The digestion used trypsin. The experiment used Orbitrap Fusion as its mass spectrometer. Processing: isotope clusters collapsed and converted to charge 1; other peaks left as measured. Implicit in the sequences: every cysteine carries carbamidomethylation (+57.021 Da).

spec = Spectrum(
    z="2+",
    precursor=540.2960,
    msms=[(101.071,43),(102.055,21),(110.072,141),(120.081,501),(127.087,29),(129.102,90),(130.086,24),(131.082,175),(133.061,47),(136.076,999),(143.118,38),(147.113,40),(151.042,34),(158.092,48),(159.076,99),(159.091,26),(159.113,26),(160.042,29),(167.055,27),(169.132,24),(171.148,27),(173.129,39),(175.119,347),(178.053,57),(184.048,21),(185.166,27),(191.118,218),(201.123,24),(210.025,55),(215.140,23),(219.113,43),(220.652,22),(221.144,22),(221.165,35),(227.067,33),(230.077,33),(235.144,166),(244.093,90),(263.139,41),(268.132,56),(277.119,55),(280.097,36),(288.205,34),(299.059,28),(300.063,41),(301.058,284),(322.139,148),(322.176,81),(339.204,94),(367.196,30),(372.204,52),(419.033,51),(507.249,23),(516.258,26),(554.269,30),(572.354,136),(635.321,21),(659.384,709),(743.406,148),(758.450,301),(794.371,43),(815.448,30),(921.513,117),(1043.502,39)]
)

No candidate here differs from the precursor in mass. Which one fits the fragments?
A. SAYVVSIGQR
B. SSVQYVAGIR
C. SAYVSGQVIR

C

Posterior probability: 99%
Identified fragments: 175.119 y1; 288.205 y2; 572.354 y5; 659.384 y6; 758.450 y7; 921.513 y8; 159.076 b2; 322.139 b3; 158.092 y1-NH3; 131.082 a2; 235.144 internal YV-CO; 263.139 internal YV; 101.071 imm(Q); 136.076 imm(Y)